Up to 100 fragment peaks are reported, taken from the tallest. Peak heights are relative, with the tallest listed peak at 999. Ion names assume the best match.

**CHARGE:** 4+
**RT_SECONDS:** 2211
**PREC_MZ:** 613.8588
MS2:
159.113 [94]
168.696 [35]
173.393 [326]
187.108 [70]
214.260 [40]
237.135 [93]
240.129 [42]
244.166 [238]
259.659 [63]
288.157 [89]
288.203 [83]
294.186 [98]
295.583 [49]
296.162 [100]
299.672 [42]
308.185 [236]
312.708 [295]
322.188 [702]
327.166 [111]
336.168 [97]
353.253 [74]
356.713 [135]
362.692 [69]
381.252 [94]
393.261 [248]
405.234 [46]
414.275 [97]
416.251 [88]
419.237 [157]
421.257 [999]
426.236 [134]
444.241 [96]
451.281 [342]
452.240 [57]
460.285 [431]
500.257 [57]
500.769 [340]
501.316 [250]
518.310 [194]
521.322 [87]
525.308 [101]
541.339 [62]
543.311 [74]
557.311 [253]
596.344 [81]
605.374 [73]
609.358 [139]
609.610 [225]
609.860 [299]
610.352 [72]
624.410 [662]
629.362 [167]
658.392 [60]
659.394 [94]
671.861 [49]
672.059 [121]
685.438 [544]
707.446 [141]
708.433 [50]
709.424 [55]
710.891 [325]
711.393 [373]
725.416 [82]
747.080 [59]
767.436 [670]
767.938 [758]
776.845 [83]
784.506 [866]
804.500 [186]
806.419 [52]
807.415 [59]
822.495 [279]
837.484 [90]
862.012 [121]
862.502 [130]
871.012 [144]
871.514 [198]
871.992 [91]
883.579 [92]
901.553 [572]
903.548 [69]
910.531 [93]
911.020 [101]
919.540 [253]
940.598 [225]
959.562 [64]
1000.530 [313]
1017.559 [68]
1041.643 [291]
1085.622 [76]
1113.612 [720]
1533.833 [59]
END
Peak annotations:
421.257 → b4
767.938 → b14^2 M+1
322.188 → b3
767.436 → b14^2
624.410 → y6
901.553 → y9-H2O
460.285 → y9^2
711.393 → b13^2 M+1
451.281 → y9-H2O^2
710.891 → b13^2
609.860 → p-NH3^4 M+1
312.708 → y6^2
919.540 → y17^2
393.261 → a4
244.166 → y2
308.185 → b6^2
609.610 → p-NH3^4
871.514 → y16^2 M+1
518.310 → b5
804.500 → y8-H2O
629.362 → b12^2
871.012 → y16^2
707.446 → y7-H2O
609.358 → p-H2O^4
356.713 → b7^2
862.502 → y16-NH3^2
862.012 → y16-H2O^2
911.020 → y17-NH3^2
296.162 → int PPT
336.168 → int PTH
414.275 → y4
381.252 → int PIGL
237.135 → int HV
910.531 → y17-H2O^2
610.352 → b17^3
259.659 → b5^2
708.433 → y7-NH3
405.234 → b8^2
Match: IAHVPPPPPTHLYIPPTPIGLPK
ID confidence: 99%
Runners-up: n/a
PTMs: none; Molecular formula: C120H186N28O27; Theoretical neutral mass: 2451.4042 Da; Precursor error: +0.8 ppm; Bond coverage: 12 of 22; Protein: DUF4232 domain-containing protein (FEAC_09000, A0A0D8FWI2); Organism: Ferrimicrobium acidiphilum; Order not fixed by the main ion series: I1-H3, P9-L12, P15-T17, P18-I19, G20-L21, P22-K23
Probably co-isolated: SVTGVVALGAVVR (2+, m/z 614.37): b2 187.108, b3 288.157, y5 501.316, b6 543.311, y7 685.438, y8 784.506, y9 883.579, y10 940.598, y11 1041.643

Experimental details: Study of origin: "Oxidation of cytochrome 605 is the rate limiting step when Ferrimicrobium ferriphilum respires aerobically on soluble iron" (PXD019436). Organism of origin: Ferrimicrobium acidiphilum DSM 19497. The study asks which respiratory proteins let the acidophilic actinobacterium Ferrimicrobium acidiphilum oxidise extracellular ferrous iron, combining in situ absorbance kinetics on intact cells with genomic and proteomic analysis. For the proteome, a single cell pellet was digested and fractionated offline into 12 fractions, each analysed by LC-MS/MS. Sample conditions: run type: fraction series; strain: DSM 19497; material: cells; fraction: basic reverse phase fraction 03. The protease used was trypsin. Instrument: Orbitrap Fusion; fragmentation: HCD.